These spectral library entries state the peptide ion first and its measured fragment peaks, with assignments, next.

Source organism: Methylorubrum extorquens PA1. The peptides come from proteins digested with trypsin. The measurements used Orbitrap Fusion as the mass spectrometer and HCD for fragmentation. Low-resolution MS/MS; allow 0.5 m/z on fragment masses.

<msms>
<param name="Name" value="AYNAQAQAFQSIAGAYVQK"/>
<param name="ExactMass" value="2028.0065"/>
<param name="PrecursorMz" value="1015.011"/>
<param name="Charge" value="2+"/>
<mass>136.06 147.15 186.09 199.15 200.10 207.20 235.13 257.18 258.21 271.18 275.34 297.32 314.17 328.23 339.32 342.17 347.22 349.21 350.26 374.26 375.24 385.25 392.18 402.93 420.34 422.27 434.40 437.26 438.65 442.23 456.10 470.23 486.26 514.49 529.62 531.40 533.52 537.33 546.09 547.61 548.73 573.90 601.53 602.39 608.46 619.40 628.55 653.63 656.29 665.38 695.49 701.23 713.85 730.39 736.53 737.41 747.44 756.84 758.89 773.76 777.36 801.52 802.63 827.66 843.21 845.18 849.65 852.98 872.55 873.64 876.92 879.32 908.65 928.28 929.08 934.76 935.36 936.65 938.00 939.17 958.43 972.68 973.64 979.55 981.10 982.53 1000.74 1006.43 1027.14 1047.68 1064.77 1092.80 1190.62 1211.83 1212.65 1282.86 1324.49 1393.98 1410.98 1481.90</mass>
<y>0.23 0.18 0.22 0.19 0.18 0.22 0.20 0.30 0.39 0.14 0.36 0.15 0.23 0.12 0.18 0.14 0.12 1.00 0.17 0.72 0.24 0.19 0.12 0.16 0.46 0.31 0.12 0.24 0.14 0.14 0.12 0.12 0.20 0.15 0.14 0.24 0.14 0.63 0.14 0.30 0.14 0.15 0.12 0.47 0.14 0.22 0.12 0.15 0.15 0.66 0.18 0.13 0.18 0.37 0.72 0.24 0.16 0.14 0.16 0.14 0.12 0.23 0.18 0.13 0.16 0.12 0.30 0.15 0.14 0.22 0.12 0.14 0.16 0.13 0.13 0.50 0.71 0.55 0.30 0.22 0.14 0.13 0.16 0.12 0.13 0.13 0.16 0.21 0.13 0.16 0.27 0.13 0.14 0.36 0.18 0.44 0.14 0.14 0.19 0.24</y>
<annotation>"imm(Y)" "y1" "" "" "" "a2" "b2" "" "" "" "y2" "" "" "" "" "" "" "b3" "b3 isotope" "y3" "y3 isotope" "" "" "" "b4" "" "" "" "" "" "" "" "" "" "" "b5-NH3" "" "y4" "" "" "" "" "b6-H2O" "b6-NH3" "y5" "b6" "" "" "" "y6" "" "" "" "b7-NH3" "y7" "y7 isotope" "b7" "" "" "" "" "b8-NH3" "" "" "" "" "y8" "" "" "" "" "" "" "" "" "" "" "y9" "" "" "" "" "" "" "" "" "" "prec-H2O++" "" "y10-NH3" "y10" "" "" "y11" "y11 isotope" "y12" "" "" "y13" "y14"</annotation>
</msms>
Confidence in the match: very high, 99%

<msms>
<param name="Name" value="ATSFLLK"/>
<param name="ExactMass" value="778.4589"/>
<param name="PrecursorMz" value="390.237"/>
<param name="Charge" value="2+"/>
<mass>110.17 110.96 120.12 121.17 127.15 129.07 130.18 143.19 144.98 146.37 147.13 149.02 155.11 155.96 157.10 158.13 159.08 161.16 166.96 171.07 173.06 175.03 185.07 189.12 197.17 199.06 207.08 210.92 218.23 227.17 228.24 233.27 234.12 235.04 236.10 242.09 243.22 246.21 250.01 258.88 260.25 261.10 263.08 270.00 274.19 282.11 286.83 288.20 295.37 296.12 298.93 302.04 303.11 304.25 305.08 314.02 318.15 322.27 324.36 328.17 329.32 337.07 337.80 340.38 344.31 346.49 348.24 349.31 354.63 356.63 358.12 359.32 363.99 373.39 374.22 376.25 385.28 403.48 407.28 413.18 414.27 430.86 447.51 461.79 475.11 492.37 503.37 518.39 520.31 521.42 530.27 533.44 537.31 579.53 582.27 607.43 608.46 708.51 709.57 721.67</mass>
<y>0.05 0.06 0.29 0.05 0.23 0.42 0.20 0.06 0.71 0.11 0.44 1.00 0.11 0.06 0.09 0.07 0.08 0.05 0.14 0.07 0.33 0.21 0.06 0.09 0.05 0.09 0.19 0.06 0.05 0.05 0.09 0.04 0.05 0.54 0.06 0.14 0.08 0.05 0.05 0.05 0.37 0.10 0.06 0.07 0.06 0.05 0.05 0.05 0.06 0.07 0.05 0.14 0.10 0.12 0.12 0.04 0.18 0.11 0.10 0.10 0.04 0.11 0.05 0.06 0.05 0.14 0.35 0.21 0.07 0.09 0.05 0.07 0.06 0.14 0.05 0.06 0.05 0.11 0.05 0.07 0.05 0.12 0.10 0.05 0.09 0.09 0.05 0.05 0.15 0.14 0.05 0.05 0.05 0.04 0.04 0.38 0.32 0.06 0.09 0.07</y>
<annotation>"" "" "imm(F)" "" "" "y1-H2O" "" "" "" "" "y1" "" "b2-H2O" "" "" "" "" "" "" "" "b2" "" "" "" "" "" "" "" "" "" "" "" "" "" "" "b3-H2O" "" "" "" "" "y2" "" "" "" "" "" "" "" "" "" "" "" "" "y5++" "" "" "" "" "" "" "" "" "" "" "" "" "" "" "" "" "" "" "" "y3" "y3 isotope" "" "" "" "b4" "" "" "" "" "" "" "a5" "" "" "b5 or y4" "" "" "" "" "" "" "y5" "" "y6" "" ""</annotation>
</msms>
Confidence in the match: very high, 99%